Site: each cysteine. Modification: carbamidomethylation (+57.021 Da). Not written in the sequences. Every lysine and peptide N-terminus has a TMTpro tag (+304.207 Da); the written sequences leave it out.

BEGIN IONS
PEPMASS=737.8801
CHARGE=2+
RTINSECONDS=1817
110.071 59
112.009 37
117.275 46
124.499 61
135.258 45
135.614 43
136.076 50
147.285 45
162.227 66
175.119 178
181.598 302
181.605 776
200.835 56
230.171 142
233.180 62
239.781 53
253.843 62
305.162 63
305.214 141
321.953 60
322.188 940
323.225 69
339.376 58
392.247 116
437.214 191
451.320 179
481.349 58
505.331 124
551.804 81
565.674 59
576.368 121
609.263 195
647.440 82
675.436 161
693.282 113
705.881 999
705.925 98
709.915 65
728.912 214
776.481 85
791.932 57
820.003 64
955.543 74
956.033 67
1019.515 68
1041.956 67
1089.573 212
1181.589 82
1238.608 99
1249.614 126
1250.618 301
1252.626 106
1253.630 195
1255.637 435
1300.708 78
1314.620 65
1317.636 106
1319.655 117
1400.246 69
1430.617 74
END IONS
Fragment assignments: 705.881 -> parent-CH4SO++; 322.188 -> y2+; 1089.573 -> b8-CH4SO+; 437.214 -> y3+; 175.119 -> y1+; 675.436 -> b4+; 305.214 -> whole tag; 505.331 -> b2+; 576.368 -> b3+; 392.247 -> b1+; 776.481 -> b5+; 647.440 -> a4+; 1019.515 -> y9-CH4SO+; 305.162 -> y2-NH3+
First choice: SLAVTM[+15.9949]DDFR (confidence 0.99)
Calculated monoisotopic mass: 1473.7458 Da
Error: -0.1 ppm
Share of listed intensity explained: 39%
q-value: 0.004
Protein: Transitional endoplasmic reticulum ATPase (Vcp, Q01853)
Species: Mus musculus
Neutral mass: 1473.746 Da
Cleavage: one end was not made by the enzyme
Residues the ladder does not order: M6-D7

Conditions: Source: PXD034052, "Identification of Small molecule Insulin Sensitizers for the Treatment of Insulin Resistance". organism=Mus musculus. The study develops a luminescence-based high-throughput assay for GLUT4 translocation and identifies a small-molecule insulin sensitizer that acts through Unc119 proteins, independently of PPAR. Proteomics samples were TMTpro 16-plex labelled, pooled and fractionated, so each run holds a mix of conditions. Sample details: multiplex: pooled TMTpro-16plex channels of mixed experimental conditions. Protease: trypsin. For these measurements the instrument was Orbitrap Eclipse and fragmentation was done by HCD.